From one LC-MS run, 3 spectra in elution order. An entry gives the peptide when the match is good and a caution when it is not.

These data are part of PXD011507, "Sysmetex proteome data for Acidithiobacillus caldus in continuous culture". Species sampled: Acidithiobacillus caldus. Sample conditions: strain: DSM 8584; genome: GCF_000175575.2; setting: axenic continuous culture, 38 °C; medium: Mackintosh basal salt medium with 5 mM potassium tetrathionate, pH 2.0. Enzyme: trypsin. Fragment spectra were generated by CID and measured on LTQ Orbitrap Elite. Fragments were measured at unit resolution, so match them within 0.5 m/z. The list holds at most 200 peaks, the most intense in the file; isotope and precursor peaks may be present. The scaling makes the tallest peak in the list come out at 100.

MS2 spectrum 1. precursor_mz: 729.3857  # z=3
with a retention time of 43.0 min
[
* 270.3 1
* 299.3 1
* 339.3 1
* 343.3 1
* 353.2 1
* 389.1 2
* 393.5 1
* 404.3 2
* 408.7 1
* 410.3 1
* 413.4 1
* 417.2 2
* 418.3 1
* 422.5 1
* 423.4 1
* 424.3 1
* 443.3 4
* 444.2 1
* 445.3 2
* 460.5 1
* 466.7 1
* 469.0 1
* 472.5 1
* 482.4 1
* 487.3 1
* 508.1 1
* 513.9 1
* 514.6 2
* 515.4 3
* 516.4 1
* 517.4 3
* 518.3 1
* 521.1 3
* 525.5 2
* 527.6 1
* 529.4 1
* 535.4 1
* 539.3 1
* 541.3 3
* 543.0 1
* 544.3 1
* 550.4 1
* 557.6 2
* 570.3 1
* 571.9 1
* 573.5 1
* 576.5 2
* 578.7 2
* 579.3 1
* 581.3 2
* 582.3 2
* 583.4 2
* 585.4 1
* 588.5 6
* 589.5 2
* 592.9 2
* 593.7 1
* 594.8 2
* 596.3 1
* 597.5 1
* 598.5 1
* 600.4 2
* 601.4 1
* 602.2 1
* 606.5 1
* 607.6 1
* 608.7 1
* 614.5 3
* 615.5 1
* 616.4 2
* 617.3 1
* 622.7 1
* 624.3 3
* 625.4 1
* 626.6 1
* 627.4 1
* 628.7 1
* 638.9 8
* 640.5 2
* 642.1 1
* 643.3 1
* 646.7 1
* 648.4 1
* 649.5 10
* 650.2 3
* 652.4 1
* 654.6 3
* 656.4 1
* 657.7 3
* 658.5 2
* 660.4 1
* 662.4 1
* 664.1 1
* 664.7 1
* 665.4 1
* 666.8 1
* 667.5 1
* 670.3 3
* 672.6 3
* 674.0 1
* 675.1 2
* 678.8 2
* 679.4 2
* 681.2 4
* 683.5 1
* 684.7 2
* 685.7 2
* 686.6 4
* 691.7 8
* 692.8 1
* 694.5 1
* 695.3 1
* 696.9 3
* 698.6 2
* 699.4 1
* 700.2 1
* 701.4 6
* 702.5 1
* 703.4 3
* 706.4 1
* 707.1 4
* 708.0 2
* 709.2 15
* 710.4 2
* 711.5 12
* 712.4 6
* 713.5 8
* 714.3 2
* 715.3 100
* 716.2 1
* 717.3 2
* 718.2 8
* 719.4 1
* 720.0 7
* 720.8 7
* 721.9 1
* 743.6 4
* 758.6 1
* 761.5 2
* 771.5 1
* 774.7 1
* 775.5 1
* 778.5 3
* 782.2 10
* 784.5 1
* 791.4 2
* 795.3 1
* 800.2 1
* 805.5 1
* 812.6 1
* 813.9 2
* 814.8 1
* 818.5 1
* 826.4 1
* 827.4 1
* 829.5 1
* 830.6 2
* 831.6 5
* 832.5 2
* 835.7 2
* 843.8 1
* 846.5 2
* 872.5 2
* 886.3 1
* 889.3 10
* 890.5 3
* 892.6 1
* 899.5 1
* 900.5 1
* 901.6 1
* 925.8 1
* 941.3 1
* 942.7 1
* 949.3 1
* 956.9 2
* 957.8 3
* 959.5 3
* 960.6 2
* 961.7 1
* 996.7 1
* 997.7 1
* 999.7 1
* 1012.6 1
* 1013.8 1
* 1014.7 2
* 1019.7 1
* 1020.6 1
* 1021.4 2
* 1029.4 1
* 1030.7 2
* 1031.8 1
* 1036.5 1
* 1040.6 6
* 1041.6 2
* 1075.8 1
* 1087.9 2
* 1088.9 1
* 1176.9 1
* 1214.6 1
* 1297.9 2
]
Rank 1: [Carbamyl]-AGTHDVHGAPLGAEEIALTRK [more likely than not]
Precursor neutral mass: 2185.135 Da
Peaks accounted for: 445.3 [b(9)++], 517.4 [y(4)], 518.3 [y(4) 13C], 578.7 [b(12)++], 588.5 [y(5)], 589.5 [y(5) 13C], 614.5 [b(13)++], 624.3 [b(6)], 625.4 [b(6) 13C], 638.9 [y(18)+++], 649.5 [y(12)++], 701.4 [y(6)], 702.5 [y(6) 13C], 713.5 [y(14)++], 782.2 [y(15)++], 831.6 [y(16)++], 889.3 [b(9)], 959.5 [y(8)], 960.6 [y(8) 13C]

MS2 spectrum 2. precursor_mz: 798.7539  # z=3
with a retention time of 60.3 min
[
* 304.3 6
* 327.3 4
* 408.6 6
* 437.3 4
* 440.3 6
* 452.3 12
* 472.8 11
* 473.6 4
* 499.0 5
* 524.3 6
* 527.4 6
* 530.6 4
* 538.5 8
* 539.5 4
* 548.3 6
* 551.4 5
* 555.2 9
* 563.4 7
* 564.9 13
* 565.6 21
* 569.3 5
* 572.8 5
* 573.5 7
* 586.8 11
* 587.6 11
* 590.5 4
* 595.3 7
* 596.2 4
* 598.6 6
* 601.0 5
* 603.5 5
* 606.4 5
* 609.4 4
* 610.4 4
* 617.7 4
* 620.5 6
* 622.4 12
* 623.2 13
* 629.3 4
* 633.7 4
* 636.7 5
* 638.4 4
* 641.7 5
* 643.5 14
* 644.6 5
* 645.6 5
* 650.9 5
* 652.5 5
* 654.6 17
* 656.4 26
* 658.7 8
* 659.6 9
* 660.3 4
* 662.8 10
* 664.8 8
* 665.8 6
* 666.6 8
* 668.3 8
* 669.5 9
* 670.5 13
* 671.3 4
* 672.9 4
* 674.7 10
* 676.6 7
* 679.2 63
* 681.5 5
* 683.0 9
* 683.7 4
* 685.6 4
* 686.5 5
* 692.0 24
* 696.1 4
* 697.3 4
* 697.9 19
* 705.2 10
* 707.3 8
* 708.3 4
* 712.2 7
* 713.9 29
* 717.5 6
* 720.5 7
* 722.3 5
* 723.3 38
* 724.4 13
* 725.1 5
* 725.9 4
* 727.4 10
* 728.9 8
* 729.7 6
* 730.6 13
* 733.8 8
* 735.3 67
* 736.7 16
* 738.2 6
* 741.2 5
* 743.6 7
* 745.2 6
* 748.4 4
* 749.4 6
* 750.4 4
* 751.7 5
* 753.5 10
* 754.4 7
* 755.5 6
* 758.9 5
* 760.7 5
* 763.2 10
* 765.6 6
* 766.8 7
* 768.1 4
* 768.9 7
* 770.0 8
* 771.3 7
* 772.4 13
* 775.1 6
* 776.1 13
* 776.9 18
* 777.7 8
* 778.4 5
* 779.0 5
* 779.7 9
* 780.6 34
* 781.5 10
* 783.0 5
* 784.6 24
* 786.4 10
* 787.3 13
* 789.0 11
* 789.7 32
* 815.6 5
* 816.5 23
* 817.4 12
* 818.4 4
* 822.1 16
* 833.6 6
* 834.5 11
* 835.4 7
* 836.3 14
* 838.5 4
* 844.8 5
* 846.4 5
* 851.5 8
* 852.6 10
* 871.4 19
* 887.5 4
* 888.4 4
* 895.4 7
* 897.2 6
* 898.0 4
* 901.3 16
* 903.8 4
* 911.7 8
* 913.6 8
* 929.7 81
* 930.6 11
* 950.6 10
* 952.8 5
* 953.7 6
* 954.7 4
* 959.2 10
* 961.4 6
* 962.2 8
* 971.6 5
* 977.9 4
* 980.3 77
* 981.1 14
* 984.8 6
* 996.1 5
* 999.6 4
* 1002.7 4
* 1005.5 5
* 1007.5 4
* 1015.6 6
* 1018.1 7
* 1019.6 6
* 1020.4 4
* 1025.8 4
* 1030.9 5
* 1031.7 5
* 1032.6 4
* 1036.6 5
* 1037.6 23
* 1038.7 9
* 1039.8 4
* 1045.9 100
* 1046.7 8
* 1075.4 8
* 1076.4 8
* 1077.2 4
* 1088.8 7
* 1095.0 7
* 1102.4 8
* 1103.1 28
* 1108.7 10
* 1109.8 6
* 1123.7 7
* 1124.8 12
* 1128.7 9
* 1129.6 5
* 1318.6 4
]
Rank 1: FGVMTGNQSDLRTGLPIQTVMK via the M+1 peak [more likely than not]; or FGVMTGNQSDLRTGLPIQ[Deamidated]TVMK [less likely]
The extra dalton could be deamidation or an isotope peak.
Precursor neutral mass: 2393.240 Da (M+1 peak)
Peaks accounted for, taking the likeliest candidate: 304.3 [b(3)], 606.4 [y(5)], 622.4 [y(11)++], 679.2 [y(12)++], 736.7 [y(13)++], 789.7 [b(15)++], 816.5 [y(7)], 901.3 [y(16)++], 929.7 [y(8) or y(17)++], 980.3 [y(18)++], 1037.6 [b(10)], 1038.7 [b(10) 13C], 1045.9 [y(19)++]

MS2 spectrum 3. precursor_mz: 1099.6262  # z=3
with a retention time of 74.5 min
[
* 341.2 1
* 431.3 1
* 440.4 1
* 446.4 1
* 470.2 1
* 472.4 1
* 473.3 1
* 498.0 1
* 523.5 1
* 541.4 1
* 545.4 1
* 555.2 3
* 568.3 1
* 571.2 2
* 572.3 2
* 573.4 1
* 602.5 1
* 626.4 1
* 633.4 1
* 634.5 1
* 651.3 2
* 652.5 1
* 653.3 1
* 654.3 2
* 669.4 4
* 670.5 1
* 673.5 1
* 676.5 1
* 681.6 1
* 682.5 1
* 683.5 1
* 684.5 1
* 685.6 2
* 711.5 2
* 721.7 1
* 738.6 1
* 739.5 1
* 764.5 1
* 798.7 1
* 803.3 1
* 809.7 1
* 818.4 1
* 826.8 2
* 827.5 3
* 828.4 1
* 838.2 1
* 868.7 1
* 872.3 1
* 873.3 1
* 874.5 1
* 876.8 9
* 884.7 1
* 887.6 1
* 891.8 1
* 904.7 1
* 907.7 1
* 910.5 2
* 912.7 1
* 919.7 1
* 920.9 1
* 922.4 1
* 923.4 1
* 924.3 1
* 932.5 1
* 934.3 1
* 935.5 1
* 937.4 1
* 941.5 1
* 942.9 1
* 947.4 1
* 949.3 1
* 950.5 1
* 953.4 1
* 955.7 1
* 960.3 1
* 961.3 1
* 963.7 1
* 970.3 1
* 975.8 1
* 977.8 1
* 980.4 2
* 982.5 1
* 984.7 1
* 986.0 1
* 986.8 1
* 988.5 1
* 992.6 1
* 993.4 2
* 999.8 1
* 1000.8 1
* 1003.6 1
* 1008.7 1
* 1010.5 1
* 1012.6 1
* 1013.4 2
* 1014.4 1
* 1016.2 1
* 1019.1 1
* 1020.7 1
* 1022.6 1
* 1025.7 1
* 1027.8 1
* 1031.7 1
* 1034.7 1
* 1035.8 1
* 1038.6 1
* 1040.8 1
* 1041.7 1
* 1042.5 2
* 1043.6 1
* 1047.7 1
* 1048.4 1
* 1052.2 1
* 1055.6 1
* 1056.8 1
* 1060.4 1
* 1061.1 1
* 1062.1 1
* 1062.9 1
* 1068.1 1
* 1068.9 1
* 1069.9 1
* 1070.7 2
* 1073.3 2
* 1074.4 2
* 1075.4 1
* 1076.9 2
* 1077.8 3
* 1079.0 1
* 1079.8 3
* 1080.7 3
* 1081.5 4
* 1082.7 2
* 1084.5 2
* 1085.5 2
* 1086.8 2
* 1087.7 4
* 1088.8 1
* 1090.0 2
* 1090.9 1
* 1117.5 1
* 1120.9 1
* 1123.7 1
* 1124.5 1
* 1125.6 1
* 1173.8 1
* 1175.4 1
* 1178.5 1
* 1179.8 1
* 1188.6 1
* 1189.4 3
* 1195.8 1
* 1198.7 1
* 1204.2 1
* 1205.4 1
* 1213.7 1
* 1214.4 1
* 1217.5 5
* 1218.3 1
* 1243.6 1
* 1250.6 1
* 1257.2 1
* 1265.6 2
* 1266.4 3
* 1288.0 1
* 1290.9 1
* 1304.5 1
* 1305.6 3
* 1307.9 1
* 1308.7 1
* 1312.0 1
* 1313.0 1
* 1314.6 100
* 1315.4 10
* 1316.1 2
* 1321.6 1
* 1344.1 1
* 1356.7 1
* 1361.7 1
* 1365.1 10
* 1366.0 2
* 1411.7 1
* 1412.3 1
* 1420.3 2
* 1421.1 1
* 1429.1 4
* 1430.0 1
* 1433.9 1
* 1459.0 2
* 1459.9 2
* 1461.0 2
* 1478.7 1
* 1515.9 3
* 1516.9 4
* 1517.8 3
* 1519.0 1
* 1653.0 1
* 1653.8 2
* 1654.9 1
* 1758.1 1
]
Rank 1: LQVVQTPPGPPVLAPVVAEVYGPSAAVRDAVAK via the M+1 peak [highly likely]
PTMs: none
Matched intensity: 37%
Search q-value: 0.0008
Precursor neutral mass: 3295.857 Da (M+1 peak)
Peaks accounted for: 669.4 [b(6)], 670.5 [b(6) 13C], 876.8 [y(27)+++], 1217.5 [y(25)++], 1314.6 [y(27)++], 1365.1 [y(28)++], 1429.1 [y(29)++], 1515.9 [y(15)-NH3]